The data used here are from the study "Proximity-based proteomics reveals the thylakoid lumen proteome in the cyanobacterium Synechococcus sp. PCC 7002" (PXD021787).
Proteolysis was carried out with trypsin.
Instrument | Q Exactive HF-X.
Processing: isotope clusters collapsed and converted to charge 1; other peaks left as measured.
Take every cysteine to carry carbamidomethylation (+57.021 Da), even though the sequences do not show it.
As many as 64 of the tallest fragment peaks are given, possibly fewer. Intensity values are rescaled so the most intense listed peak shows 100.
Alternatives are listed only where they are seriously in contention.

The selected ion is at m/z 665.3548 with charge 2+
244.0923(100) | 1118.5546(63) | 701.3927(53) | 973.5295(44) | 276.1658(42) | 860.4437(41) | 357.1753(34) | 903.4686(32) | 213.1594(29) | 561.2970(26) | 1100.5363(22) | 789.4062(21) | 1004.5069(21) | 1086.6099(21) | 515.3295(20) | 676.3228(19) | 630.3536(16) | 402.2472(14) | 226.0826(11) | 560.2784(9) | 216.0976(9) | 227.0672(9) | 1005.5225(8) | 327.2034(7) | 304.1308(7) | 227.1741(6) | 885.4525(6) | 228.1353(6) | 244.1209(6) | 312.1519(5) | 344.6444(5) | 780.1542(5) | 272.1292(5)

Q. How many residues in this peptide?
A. 12 residues in total.

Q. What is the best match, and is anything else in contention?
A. DQILAIDGIDTR - near certain, 99%

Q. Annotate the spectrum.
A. 276.1658 y2+ | 561.2970 y5+ | 676.3228 y6+ | 789.4062 y7+ | 860.4437 y8+ | 973.5295 y9+ | 1086.6099 y10+ | 244.0923 b2+ | 357.1753 b3+ | 226.0826 b2-H2O+ | 227.0672 b2-NH3+ | 216.0976 a2+ | 227.1741 int IL

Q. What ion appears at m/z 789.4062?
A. It is y7+ at m/z 789.4062: the last 7 residues (IDGIDTR), charge 1+.

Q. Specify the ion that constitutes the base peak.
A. The peak at m/z 244.0923 is the ion b2+, which here means the first 2 residues (DQ), charge 1+.

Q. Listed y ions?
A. y2, y5, y6, y7, y8, y9 and y10.